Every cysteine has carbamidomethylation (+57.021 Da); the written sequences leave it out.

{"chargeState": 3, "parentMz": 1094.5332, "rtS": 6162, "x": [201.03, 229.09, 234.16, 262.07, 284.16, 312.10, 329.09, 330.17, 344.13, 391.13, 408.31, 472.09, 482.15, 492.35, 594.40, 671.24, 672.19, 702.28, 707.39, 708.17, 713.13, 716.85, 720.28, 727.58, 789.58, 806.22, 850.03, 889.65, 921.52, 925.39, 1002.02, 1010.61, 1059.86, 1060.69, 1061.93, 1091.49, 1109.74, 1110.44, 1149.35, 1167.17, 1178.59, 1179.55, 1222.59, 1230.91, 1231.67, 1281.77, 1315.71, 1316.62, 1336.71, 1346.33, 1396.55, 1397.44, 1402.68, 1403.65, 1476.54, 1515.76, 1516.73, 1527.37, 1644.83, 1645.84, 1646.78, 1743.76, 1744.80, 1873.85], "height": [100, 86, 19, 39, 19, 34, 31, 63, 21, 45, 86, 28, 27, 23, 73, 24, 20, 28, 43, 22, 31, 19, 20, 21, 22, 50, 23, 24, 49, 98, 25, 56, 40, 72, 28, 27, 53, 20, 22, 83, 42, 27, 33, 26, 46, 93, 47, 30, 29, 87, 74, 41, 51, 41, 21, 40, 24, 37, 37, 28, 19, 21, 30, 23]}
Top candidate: DLTCTETQN(deam)VVFEVELSHSGIDVLWNFK - fair; DLTCTETQ(deam)NVVFEVELSHSGIDVLWNFK - speculative
Precursor neutral mass: 3280.578 Da
Peak annotations, taking the likeliest candidate:
- 201.03: a2
- 229.09: b2
- 330.17: b3
- 408.31: y3
- 472.09: b4-H2O
- 594.40: y4
- 702.28: b6-H2O
- 707.39: y5
- 720.28: b6
- 921.52: y7
- 1010.61: y17 2+
- 1059.86: y18 2+
- 1091.49: y9
- 1109.74: y19 2+
- 1167.17: y20 2+
- 1178.59: y10
- 1179.55: y10 13C
- 1230.91: y21 2+
- 1281.77: y22 2+
- 1315.71: y11
- 1316.62: y11 13C
- 1346.33: y23 2+
- 1396.55: y24 2+
- 1402.68: y12
- 1403.65: y12 13C
- 1476.54: y25 2+
- 1515.76: y13
- 1516.73: y13 13C
- 1527.37: y26 2+
- 1644.83: y14
- 1645.84: y14 13C
- 1743.76: y15

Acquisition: Derived from Homo sapiens. Cryosections lysed in SDS buffer with sonication, reduced (TCEP), alkylated (IAA), S-Trap trypsin digestion; nano-LC C18 120 min gradient, DIA acquisition on Orbitrap with iRT standards; MaxQuant library-based LFQ. The proteins had been digested by trypsin. MS instrument: Orbitrap Fusion Lumos | fragmentation: HCD. Expect fragment mass errors of up to 0.5 m/z.